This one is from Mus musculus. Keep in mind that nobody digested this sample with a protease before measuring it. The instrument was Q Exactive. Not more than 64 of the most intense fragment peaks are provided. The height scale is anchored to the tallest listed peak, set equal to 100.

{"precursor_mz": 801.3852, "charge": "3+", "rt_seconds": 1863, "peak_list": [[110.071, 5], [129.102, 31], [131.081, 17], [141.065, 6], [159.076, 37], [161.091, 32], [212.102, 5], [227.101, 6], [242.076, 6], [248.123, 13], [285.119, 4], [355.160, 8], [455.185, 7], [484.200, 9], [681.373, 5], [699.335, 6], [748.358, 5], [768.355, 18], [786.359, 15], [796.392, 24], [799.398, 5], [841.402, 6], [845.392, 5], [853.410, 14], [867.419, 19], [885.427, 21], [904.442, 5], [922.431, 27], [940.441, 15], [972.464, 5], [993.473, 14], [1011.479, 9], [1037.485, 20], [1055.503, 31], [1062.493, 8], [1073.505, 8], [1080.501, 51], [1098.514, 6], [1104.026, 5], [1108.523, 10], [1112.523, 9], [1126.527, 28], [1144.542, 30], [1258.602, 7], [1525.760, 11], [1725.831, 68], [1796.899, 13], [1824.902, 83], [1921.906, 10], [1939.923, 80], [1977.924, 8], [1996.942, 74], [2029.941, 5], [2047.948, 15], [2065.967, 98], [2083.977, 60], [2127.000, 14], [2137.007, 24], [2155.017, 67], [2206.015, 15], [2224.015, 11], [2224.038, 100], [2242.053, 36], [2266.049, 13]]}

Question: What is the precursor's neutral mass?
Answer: By the relation M = (m/z − 1.00728) × 3, M is 2401.134 Da.

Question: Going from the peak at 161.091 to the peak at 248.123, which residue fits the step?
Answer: That is a gap of 87.032, so it matches serine (S) (residue mass 87.032).

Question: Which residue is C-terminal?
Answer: Residue: alanine (A).

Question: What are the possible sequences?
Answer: {"KSPEQESVSTAPQRAEVDGSASAA": "confident"}

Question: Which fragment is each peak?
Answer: 131.081 internal-SA-CO; 141.065 internal-SA-H2O; 159.076 internal-SA; 161.091 y2; 227.101 internal-PE; 248.123 y3; 355.160 internal-PEQ; 484.200 internal-PEQE; 699.335 b6; 768.355 b7-H2O; 786.359 b7; 867.419 b8-H2O; 885.427 b8; 904.442 b17-NH3++; 972.464 b9; 1055.503 b10-H2O; 1073.505 b10; 1112.523 b22-H2O++; 1126.527 b11-H2O; 1144.542 b11; 1258.602 y13; 1525.760 b14; 1725.831 b16; 1796.899 a17; 1824.902 b17; 1921.906 b18-H2O; 1939.923 b18; 1996.942 b19; 2065.967 b20-H2O; 2083.977 b20; 2137.007 b21-H2O; 2155.017 b21; 2224.038 b22-H2O; 2242.053 b22